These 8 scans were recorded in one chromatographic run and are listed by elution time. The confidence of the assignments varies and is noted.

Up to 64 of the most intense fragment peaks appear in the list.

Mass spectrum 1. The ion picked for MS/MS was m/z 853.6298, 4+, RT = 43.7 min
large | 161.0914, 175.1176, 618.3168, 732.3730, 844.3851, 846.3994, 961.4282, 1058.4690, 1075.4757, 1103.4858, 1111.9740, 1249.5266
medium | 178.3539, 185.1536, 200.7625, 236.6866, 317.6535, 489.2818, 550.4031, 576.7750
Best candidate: STTENNLHPGSDQPM[Oxidation]HQSSSAINDNNENTVR via the M+1 peak (0.80); alternatively STTENNLHP[Oxidation]GSDQPMHQSSSAINDNNENTVR via the M+1 peak (0.05)
Localization is not certain.
Labelled peaks (best match): 175.1176 y1 | 489.2818 y4 | 618.3168 y5 | 732.3730 y6 | 846.3994 y7 | 961.4282 y8 | 1075.4757 y9 | 1111.9740 b21²⁺ | 1058.4690 y9-NH3 | 161.0914 a2

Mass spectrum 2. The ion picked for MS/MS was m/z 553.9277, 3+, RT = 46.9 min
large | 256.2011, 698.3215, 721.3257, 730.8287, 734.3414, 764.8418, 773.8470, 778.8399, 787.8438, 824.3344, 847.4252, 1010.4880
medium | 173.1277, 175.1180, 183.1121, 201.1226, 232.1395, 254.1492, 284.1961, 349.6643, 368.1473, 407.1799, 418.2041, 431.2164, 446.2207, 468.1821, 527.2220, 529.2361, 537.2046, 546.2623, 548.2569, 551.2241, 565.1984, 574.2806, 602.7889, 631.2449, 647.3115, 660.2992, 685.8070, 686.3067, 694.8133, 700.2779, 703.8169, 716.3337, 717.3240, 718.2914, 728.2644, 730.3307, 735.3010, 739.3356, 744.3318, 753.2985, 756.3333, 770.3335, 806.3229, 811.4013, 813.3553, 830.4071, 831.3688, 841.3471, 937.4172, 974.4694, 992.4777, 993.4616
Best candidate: LSAS[Dehydrated]DGHYISTQGEGR (0.65); alternatively LSASD[Dehydrated]GHYISTQGEGR (0.15); alternatively LS[Dehydrated]ASDGHYISTQGEGR (0.05)
Localization is not certain.
Labelled peaks (best match): 175.1180 y1 | 232.1395 y2 | 418.2041 y4 | 546.2623 y5 | 647.3115 y6 | 734.3414 y7 | 847.4252 y8 | 1010.4880 y9 | 574.2806 y10²⁺ | 602.7889 y11²⁺ | 660.2992 y12²⁺ | 694.8133 y13²⁺ | 730.3307 y14²⁺ | 773.8470 y15²⁺ | 201.1226 b2 | 813.3553 b8 | 407.1799 b8²⁺ | 529.2361 y5-NH3 | 716.3337 y7-H2O | 830.4071 y8-NH3 | 992.4777 y9-H2O | 993.4616 y9-NH3 | 685.8070 y13-H2O²⁺ | 721.3257 y14-H2O²⁺ | 764.8418 y15-H2O²⁺ | 183.1121 b2-H2O | 254.1492 b3-H2O | 173.1277 a2 | 548.2569 prec-NH3³⁺ | 686.3067 y13-H2O²⁺ M+1 | 730.8287 y14²⁺ M+1

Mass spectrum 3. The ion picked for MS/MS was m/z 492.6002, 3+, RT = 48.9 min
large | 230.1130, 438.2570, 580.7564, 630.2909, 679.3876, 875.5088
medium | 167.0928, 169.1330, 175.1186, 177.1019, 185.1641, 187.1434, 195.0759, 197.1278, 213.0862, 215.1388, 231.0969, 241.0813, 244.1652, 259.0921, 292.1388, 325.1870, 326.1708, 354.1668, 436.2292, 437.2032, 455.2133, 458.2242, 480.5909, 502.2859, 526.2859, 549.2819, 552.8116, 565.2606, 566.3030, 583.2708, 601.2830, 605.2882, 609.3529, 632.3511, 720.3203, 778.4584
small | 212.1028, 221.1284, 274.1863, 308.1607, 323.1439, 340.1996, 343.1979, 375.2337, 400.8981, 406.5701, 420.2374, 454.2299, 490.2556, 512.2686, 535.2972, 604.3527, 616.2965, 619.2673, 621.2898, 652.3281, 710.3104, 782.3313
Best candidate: EELTQPVLQH[Carbamidomethyl]PK (0.75)
Labelled peaks: 244.1652 y2 | 566.3030 y4 | 679.3876 y5 | 340.1996 y5²⁺ | 778.4584 y6 | 875.5088 y7 | 438.2570 y7²⁺ | 502.2859 y8²⁺ | 552.8116 y9²⁺ | 609.3529 y10²⁺ | 406.5701 y10³⁺ | 259.0921 b2 | 601.2830 b5 | 420.2374 y3-H2O | 549.2819 y4-NH3 | 241.0813 b2-H2O | 354.1668 b3-H2O | 455.2133 b4-H2O | 583.2708 b5-H2O | 231.0969 a2 | 169.1330 PV-CO internal | 187.1434 LT-CO internal | 197.1278 PV internal | 212.1028 TQ-H2O internal | 215.1388 LT internal | 230.1130 TQ internal | 292.1388 H[Carbamidomethyl]P internal | 323.1439 QH[Carbamidomethyl] internal | 325.1870 QPV internal | 343.1979 LTQ internal | 436.2292 LQH[Carbamidomethyl] internal | 535.2972 VLQH[Carbamidomethyl] internal | 632.3511 PVLQH[Carbamidomethyl] internal

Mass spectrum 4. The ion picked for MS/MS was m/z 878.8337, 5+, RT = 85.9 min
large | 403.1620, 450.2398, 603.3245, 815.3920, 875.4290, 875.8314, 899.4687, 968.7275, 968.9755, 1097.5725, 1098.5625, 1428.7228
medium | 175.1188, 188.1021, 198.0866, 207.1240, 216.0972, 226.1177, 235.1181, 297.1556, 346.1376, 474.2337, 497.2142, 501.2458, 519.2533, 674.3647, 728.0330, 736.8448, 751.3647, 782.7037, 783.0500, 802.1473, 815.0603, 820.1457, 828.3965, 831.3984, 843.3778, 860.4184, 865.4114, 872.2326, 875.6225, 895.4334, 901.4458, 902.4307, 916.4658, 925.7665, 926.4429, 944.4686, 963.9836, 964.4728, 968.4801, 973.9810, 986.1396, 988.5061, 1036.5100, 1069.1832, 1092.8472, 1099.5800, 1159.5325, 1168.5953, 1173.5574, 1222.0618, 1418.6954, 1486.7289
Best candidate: QSFGVPPPHVDAPPQPHGLYQSQPHFDPYAPTPQAPAPYR via the M+1 peak (0.85)
Monoisotopic mass: 4388.1192 Da
Matched intensity: 32%
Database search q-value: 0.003
Order taken from the database: Q1-S2, F3-V5, P6-H9, V10-D27, P28-Y29, P31-T32, P33-Q34, P36-Y39
Labelled peaks: 175.1188 y1 | 603.3245 y5 | 674.3647 y6 | 899.4687 y8 | 450.2398 y8²⁺ | 1097.5725 y10 | 1168.5953 y11 | 1428.7228 y13 | 216.0972 b2 | 519.2533 b5 | 474.2337 b9²⁺ | 198.0866 b2-H2O | 346.1376 b3-NH3 | 403.1620 b4-NH3 | 501.2458 b5-H2O | 188.1021 a2 | 297.1556 PQA internal | 497.2142 PHFD internal

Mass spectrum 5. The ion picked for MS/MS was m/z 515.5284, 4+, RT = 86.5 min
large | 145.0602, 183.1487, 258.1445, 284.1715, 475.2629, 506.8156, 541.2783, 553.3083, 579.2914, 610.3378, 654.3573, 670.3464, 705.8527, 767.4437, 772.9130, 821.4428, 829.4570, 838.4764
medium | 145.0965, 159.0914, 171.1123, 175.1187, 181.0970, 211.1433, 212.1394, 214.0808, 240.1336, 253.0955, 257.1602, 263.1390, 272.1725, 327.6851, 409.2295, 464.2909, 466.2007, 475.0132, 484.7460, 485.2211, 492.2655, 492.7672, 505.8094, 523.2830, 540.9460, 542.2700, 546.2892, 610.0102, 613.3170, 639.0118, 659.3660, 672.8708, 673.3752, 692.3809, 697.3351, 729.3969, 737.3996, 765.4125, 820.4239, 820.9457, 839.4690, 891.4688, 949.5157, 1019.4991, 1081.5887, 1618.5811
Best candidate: GSSGILAEHQLQALLQEHK (0.99)
Monoisotopic mass: 2058.0858 Da
Matched intensity: 50%
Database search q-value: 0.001
Termini: one end was not made by the enzyme
Order taken from the database: G1-S2, G4-I5, H9-Q12, Q16-E17, H18-K19
Labelled peaks: 284.1715 y2 | 541.2783 y4 | 181.0970 y4³⁺ | 654.3573 y5 | 327.6851 y5²⁺ | 767.4437 y6 | 838.4764 y7 | 672.8708 y11²⁺ | 737.3996 y12²⁺ | 772.9130 y13²⁺ | 829.4570 y14²⁺ | 553.3083 y14³⁺ | 610.0102 y16³⁺ | 639.0118 y17³⁺ | 145.0602 b2 | 821.4428 y7-NH3 | 949.5157 y8-NH3 | 475.2629 y8-NH3²⁺ | 820.9457 y14-NH3²⁺ | 214.0808 b3-H2O | 171.1123 GI internal | 240.1336 SGI-H2O internal | 258.1445 SGI internal | 673.3752 y11²⁺ M+1

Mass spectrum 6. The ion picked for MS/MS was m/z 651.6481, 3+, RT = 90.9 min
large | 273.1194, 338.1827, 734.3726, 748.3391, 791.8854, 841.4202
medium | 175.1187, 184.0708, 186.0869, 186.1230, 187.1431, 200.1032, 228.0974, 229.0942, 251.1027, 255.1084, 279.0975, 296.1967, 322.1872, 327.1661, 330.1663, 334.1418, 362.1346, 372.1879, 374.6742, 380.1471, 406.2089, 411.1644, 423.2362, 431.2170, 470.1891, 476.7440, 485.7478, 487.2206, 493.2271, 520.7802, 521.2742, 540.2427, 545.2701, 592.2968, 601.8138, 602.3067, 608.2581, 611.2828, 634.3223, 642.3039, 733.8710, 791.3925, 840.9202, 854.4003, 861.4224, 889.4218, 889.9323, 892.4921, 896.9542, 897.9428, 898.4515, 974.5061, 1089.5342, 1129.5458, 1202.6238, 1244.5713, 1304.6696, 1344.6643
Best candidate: [Carbamidomethyl]-TNVDYTIDLLHASDYR (0.85)
Monoisotopic mass: 1951.9276 Da
Matched intensity: 65%
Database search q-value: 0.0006
Order taken from the database: Y5-T6, S13-D14
Labelled peaks: 175.1187 y1 | 338.1827 y2 | 540.2427 y4 | 611.2828 y5 | 748.3391 y6 | 374.6742 y6²⁺ | 861.4224 y7 | 431.2170 y7²⁺ | 974.5061 y8 | 1089.5342 y9 | 545.2701 y9²⁺ | 1202.6238 y10 | 601.8138 y10²⁺ | 733.8710 y12²⁺ | 791.3925 y13²⁺ | 840.9202 y14²⁺ | 897.9428 y15²⁺ | 273.1194 b2 | 372.1879 b3 | 487.2206 b4 | 889.9323 b15²⁺ | 889.4218 y15-NH3²⁺ | 255.1084 b2-H2O | 470.1891 b4-NH3 | 251.1027 DY-CO internal | 279.0975 DY internal | 322.1872 LHA internal | 330.1663 TID internal | 362.1346 DYT-H2O internal | 380.1471 DYT internal | 411.1644 HASD internal | 493.2271 DYTI internal | 734.3726 y12²⁺ M+1 | 898.4515 y15²⁺ M+1

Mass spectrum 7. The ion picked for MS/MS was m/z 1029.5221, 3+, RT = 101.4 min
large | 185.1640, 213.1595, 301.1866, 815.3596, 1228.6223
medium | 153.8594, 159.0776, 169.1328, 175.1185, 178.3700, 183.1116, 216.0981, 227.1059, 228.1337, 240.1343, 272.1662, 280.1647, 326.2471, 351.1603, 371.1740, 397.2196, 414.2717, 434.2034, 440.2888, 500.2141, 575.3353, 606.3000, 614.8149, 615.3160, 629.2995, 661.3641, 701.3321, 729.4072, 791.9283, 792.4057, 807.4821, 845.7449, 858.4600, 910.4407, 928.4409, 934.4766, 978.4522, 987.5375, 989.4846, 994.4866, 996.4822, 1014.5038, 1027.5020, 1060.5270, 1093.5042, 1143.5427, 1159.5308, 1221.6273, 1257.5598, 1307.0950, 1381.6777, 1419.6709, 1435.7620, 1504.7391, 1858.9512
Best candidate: no confident match

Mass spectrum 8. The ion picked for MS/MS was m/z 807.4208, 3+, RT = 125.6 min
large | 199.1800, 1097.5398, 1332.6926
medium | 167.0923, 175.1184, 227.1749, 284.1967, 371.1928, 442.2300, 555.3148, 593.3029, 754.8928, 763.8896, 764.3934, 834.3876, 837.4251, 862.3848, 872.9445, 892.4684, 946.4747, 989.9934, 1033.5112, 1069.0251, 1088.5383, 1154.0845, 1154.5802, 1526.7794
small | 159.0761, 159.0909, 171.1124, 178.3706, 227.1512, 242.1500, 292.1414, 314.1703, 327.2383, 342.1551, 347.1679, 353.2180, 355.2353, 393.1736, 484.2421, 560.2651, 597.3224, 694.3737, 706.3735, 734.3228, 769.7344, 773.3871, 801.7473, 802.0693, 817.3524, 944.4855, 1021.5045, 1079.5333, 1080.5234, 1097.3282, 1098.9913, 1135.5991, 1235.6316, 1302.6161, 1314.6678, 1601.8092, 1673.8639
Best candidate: LIGASSFAFH[Carbamidomethyl]PTLEWIFVGDR (0.90)
Monoisotopic mass: 2419.2325 Da
Matched intensity: 77%
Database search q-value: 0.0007
Order taken from the database: T12-L13, W15-I16, F17-V18, G19-D20
Labelled peaks: 175.1184 y1 | 347.1679 y3 | 593.3029 y5 | 892.4684 y7 | 1021.5045 y8 | 1235.6316 y10 | 1332.6926 y11 | 1526.7794 y12 | 763.8896 y12²⁺ | 837.4251 y13²⁺ | 872.9445 y14²⁺ | 946.4747 y15²⁺ | 989.9934 y16²⁺ | 1033.5112 y17²⁺ | 1069.0251 y18²⁺ | 1097.5398 y19²⁺ | 1154.0845 y20²⁺ | 227.1749 b2 | 284.1967 b3 | 355.2353 b4 | 1088.5383 b10 | 1314.6678 y11-H2O | 754.8928 y12-H2O²⁺ | 199.1800 a2 | 327.2383 a4 | 801.7473 prec-NH3³⁺ | 159.0761 AS internal | 171.1124 IG internal | 242.1500 IGA internal | 292.1414 H[Carbamidomethyl]P internal | 342.1551 FH[Carbamidomethyl] internal | 393.1736 ASSF internal | 560.2651 FAFH[Carbamidomethyl] internal | 159.0909 immonium W | 764.3934 y12²⁺ M+1 | 1154.5802 y20²⁺ M+1

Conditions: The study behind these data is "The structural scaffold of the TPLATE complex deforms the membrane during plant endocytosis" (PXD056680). The origin of the sample is Arabidopsis thaliana. For digestion, trypsin was used.